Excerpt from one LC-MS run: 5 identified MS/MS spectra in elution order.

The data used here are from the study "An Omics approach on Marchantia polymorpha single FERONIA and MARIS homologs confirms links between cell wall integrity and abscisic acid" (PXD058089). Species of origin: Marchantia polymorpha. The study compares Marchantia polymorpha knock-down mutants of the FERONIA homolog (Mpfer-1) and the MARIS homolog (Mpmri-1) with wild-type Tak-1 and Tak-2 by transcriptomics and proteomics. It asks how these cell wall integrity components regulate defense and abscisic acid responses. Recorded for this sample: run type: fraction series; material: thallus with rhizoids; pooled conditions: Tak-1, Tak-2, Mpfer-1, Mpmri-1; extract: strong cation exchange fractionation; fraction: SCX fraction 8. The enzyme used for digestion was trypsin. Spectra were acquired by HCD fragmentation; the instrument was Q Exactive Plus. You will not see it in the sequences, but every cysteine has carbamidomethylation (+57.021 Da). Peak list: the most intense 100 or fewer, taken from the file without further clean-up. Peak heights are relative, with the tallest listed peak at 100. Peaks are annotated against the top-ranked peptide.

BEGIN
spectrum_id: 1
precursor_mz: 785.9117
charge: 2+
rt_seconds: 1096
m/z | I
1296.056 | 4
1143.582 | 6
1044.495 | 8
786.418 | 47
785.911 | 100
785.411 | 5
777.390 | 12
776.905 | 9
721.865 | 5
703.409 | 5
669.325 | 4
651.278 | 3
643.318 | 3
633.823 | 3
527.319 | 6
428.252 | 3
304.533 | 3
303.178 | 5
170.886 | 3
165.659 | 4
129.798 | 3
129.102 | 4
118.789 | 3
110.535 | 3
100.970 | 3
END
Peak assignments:
ion	m/z
y_1-H2O	129.102
b_4	428.252
b_5	527.319
b_13^2+	633.823
y_6	643.318
y_15^2+	721.865
p-H2O^2+	776.905
p-NH3^2+	777.390
p^2+	785.911
p^2+ M+1	786.418
y_11	1044.495
y_12	1143.582
Leading candidate: KGEIVSSGAVHNSTGK (very likely)
Modified residues: none; Elemental formula: C65H111N21O24; Precursor error: -1.4 ppm; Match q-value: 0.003; Protein match: GYF domain-containing protein (AXG93_1962s1710, A0A176WEG7); Organism: Marchantia polymorpha

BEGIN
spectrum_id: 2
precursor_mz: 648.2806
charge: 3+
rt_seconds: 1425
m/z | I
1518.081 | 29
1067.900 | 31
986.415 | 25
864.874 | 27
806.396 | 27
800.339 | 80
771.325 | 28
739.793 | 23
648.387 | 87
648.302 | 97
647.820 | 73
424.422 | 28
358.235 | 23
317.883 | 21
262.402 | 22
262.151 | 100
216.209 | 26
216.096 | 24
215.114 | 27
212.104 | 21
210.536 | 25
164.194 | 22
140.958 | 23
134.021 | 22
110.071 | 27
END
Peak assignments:
ion	m/z
H immonium	110.071
b_3	216.096
y_2	262.151
y_7	771.325
y_14^2+	800.339
y_9	986.415
Leading candidate: GGTQSQNFHSQSGYSDSR (very likely)
Modified residues: none; Elemental formula: C78H115N27O32; Precursor error: -0.1 ppm; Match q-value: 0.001

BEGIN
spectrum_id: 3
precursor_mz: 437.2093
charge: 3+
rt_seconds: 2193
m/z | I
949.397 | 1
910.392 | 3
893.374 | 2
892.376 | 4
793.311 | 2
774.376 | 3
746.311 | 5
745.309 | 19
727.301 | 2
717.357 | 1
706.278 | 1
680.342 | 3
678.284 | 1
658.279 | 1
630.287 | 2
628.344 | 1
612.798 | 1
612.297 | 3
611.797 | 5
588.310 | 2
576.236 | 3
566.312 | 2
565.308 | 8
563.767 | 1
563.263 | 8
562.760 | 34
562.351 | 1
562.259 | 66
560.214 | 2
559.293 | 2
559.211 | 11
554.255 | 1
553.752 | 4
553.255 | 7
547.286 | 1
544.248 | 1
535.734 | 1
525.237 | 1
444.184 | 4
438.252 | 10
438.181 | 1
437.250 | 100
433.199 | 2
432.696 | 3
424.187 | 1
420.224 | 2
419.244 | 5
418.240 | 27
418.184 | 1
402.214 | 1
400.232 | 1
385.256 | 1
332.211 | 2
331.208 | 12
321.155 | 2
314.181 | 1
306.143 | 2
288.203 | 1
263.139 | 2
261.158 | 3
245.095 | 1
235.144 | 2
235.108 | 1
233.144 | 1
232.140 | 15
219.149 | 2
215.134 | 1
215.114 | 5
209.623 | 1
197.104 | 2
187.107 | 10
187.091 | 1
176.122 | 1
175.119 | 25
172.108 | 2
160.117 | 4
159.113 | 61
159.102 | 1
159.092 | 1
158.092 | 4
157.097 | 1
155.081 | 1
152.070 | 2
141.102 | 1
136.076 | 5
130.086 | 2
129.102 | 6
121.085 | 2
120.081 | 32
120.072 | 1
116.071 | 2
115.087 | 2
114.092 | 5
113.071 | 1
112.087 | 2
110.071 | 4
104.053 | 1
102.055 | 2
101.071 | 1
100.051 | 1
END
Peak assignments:
ion	m/z
R-NH3 immonium	112.087
F immonium	120.081
F immonium M+1	121.085
internal VG-CO	129.102
internal VG	157.097
y_1-NH3	158.092
a_2	159.113
a_2 M+1	160.117
y_1	175.119
y_1 M+1	176.122
b_2	187.107
y_4^2+	209.623
y_2-NH3	215.114
y_2	232.140
y_2 M+1	233.144
internal FS	235.108
y_3-NH3	314.181
y_3	331.208
y_3 M+1	332.211
b_4	400.232
y_4	418.240
y_4 M+1	419.244
internal GRDD	444.184
y_9-NH3^2+	525.237
y_10-H2O^2+	553.255
y_10-H2O^2+ M+1	553.752
y_10-H2O^2+ M+2	554.255
y_10^2+	562.259
y_10^2+ M+1	562.760
y_10^2+ M+2	563.263
y_10^2+ M+3	563.767
y_5	565.308
y_5 M+1	566.312
y_11^2+	611.797
y_11^2+ M+1	612.297
y_11^2+ M+2	612.798
b_6	630.287
y_6	680.342
b_7-H2O	727.301
b_7	745.309
b_7 M+1	746.311
b_8	892.376
b_8 M+1	893.374
y_8	910.392
Leading candidate: SVGRDDDFSVGR (near certain)
Modified residues: none; Elemental formula: C53H84N18O21; Precursor error: +0.2 ppm; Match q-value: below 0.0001; Protein match: Protein kinase domain-containing protein (AXG93_1847s1390, A0A176VIR0); Organism: Marchantia polymorpha

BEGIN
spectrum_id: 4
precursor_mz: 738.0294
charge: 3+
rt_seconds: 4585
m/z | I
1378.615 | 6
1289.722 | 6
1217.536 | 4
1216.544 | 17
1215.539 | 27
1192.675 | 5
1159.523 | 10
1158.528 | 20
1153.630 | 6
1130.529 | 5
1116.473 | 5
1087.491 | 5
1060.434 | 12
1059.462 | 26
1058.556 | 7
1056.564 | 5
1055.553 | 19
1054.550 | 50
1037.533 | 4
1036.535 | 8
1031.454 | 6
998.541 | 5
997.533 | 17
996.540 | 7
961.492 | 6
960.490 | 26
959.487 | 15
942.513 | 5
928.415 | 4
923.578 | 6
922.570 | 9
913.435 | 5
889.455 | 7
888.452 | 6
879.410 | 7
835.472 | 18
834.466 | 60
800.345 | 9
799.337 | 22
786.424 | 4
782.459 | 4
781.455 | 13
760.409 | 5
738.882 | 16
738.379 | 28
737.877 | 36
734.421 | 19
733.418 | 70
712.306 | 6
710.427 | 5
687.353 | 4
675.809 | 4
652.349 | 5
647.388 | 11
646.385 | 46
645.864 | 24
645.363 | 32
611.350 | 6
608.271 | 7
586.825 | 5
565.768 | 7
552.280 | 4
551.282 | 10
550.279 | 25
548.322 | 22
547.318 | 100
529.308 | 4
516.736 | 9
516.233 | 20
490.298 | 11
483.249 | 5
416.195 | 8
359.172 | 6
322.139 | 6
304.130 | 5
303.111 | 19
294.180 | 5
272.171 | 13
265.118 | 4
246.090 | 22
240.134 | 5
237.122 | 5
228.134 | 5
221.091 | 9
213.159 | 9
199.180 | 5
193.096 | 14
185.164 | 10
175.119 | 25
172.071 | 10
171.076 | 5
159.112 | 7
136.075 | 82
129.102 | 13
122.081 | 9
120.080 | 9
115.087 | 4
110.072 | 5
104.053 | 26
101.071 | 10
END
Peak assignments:
ion	m/z
M immonium	104.053
H immonium	110.072
Y immonium	136.075
y_1	175.119
internal GY-CO	193.096
internal GY	221.091
internal NL	228.134
internal YT-CO	237.122
b_2	246.090
internal YT	265.118
internal GYT-H2O	304.130
internal GYT	322.139
b_3	359.172
y_4	490.298
y_5-H2O	529.308
y_5	547.318
y_5 M+1	548.322
b_11^2+	608.271
y_6	646.385
y_6 M+1	647.388
b_6	712.306
y_7	733.418
y_7 M+1	734.421
b_7	799.337
b_7 M+1	800.345
y_8	834.466
y_8 M+1	835.472
y_9	997.533
y_9 M+1	998.541
a_9	1031.454
y_10-H2O	1036.535
y_10-H2O M+1	1037.533
y_10	1054.550
y_10 M+1	1055.553
y_10 M+2	1056.564
b_9	1059.462
a_10	1130.529
y_11	1153.630
b_10	1158.528
b_10 M+1	1159.523
b_11	1215.539
b_11 M+1	1216.544
b_12	1378.615
Leading candidate: MNLTDHSPYVGYTSVGTTLR (near certain)
Modified residues: none; Elemental formula: C96H150N26O32S; Precursor error: +1.5 ppm; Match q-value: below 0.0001; Protein match: Phospholipase A1 (AXG93_223s1230, A0A176W5H7); Organism: Marchantia polymorpha

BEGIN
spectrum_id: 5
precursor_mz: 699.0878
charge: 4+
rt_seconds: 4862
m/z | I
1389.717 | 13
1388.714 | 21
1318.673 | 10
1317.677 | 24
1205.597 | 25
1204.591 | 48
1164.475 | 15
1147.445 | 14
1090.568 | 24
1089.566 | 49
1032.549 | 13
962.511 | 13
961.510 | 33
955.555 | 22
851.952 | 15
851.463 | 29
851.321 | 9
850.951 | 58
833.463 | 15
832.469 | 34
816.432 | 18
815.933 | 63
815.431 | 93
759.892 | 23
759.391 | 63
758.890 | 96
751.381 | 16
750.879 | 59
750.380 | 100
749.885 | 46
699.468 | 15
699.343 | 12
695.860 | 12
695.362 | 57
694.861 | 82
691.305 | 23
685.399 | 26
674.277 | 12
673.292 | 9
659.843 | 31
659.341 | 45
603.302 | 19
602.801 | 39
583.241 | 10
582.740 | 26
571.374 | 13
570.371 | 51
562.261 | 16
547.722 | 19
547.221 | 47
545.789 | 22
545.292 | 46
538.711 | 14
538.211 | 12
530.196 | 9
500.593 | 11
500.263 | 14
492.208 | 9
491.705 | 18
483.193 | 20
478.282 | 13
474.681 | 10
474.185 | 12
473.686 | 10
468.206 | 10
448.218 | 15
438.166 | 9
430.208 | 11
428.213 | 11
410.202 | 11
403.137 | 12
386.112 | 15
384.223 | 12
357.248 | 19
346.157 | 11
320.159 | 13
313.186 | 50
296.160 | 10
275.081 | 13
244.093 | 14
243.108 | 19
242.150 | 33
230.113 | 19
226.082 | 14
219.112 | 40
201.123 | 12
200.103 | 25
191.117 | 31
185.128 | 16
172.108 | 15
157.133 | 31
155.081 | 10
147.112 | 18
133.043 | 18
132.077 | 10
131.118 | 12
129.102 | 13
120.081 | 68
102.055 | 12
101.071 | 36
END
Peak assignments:
ion	m/z
Q immonium	101.071
E immonium	102.055
F immonium	120.081
y_1-H2O	129.102
C(cam) immonium	133.043
y_1	147.112
internal AI-CO	157.133
internal QA-CO	172.108
internal AI	185.128
a_2	191.117
internal QA	200.103
b_2	219.112
internal NE-H2O	226.082
internal TQ	230.113
internal IQ	242.150
internal QN	243.108
internal NE	244.093
internal CN	275.081
internal QAI	313.186
b_3	320.159
y_3	357.248
internal AIQA	384.223
internal CNQ	403.137
internal QALD	428.213
b_4-H2O	430.208
b_4	448.218
y_10^2+	545.292
y_10^2+ M+1	545.789
b_5	562.261
y_5	570.371
y_5 M+1	571.374
y_11^2+	602.801
y_11^2+ M+1	603.302
y_12^2+	659.341
y_12^2+ M+1	659.843
b_6-H2O	673.292
b_6-NH3	674.277
y_6	685.399
b_6	691.305
y_13^2+	694.861
y_13^2+ M+1	695.362
y_13^2+ M+2	695.860
y_14-H2O^2+	749.885
y_14-NH3^2+	750.380
y_14-NH3^2+ M+1	750.879
y_14-NH3^2+ M+2	751.381
y_14^2+	758.890
y_14^2+ M+1	759.391
y_14^2+ M+2	759.892
y_15^2+	815.431
y_15^2+ M+1	815.933
y_15^2+ M+2	816.432
y_7	832.469
y_16^2+	850.951
y_8	961.510
y_8 M+1	962.511
y_9	1032.549
y_10	1089.566
y_10 M+1	1090.568
b_10-NH3	1147.445
b_10	1164.475
y_11	1204.591
y_11 M+1	1205.597
y_12	1317.677
y_12 M+1	1318.673
y_13	1388.714
y_13 M+1	1389.717
Leading candidate: FATQNECNQAIQALDGAEFDGRPLK (near certain)
Modified residues: only the fixed ones; Elemental formula: C119H185N35O41S; Precursor error: +1.2 ppm; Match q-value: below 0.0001; Protein match: RRM domain-containing protein (Mp_3g24820, A0AAF6B4H0); Organism: Marchantia polymorpha